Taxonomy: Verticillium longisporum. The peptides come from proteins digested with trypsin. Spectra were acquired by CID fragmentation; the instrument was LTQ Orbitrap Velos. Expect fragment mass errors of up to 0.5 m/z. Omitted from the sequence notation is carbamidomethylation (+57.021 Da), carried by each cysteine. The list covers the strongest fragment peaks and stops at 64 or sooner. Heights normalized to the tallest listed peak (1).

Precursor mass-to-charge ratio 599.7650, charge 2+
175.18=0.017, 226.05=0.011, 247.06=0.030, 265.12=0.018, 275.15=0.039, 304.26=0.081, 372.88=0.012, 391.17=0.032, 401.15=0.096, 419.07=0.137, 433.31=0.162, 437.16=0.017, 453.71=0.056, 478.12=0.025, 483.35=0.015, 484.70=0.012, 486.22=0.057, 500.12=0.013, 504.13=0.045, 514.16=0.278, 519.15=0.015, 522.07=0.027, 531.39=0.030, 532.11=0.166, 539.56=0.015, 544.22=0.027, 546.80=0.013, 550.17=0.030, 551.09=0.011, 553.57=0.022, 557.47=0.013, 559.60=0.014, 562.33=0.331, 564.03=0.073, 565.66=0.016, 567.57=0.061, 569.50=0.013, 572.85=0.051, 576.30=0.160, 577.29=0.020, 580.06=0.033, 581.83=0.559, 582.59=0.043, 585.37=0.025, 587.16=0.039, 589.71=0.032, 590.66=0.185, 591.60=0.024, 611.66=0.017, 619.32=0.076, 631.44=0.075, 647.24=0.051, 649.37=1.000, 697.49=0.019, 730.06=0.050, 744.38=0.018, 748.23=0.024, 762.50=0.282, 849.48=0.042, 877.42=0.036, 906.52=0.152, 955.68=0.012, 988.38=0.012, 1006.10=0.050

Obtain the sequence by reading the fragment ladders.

The 2+ precursor at m/z 599.7650 corresponds to a neutral mass of 1197.515 Da.

y series, read from the C-terminus, beginning at water plus a proton (19.018):
y1 175.18: +156.16 = R
y2 304.26: +129.08 = E
y3 433.31: +129.05 = E
y4 562.33: +129.02 = E
y5 649.37: +87.04 = S
y6 762.50: +113.13 = L/I
y7 849.48: +86.98 = S
y8 906.52: +57.04 = G
Beyond the last y ion, up to the whole peptide (MH+): 292.00 = tentatively E + Y, order unknown

That gives <292.00>GSLSEEER; these steps do not settle the rest. Any L could be I.

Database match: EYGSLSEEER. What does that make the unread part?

EY weighs 292.106, for the gap of 292.00.
The peptide's calculated mass is 1197.515 Da.

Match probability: 0.99
Annotation:
649.37  y5
562.33  y4
762.50  y6
590.66  precursor-H2O^2
433.31  y3
906.52  y8
304.26  y2
619.32  b6-H2O
631.44  y5-H2O
849.48  y7
275.15  b2-H2O
877.42  b8-H2O
175.18  y1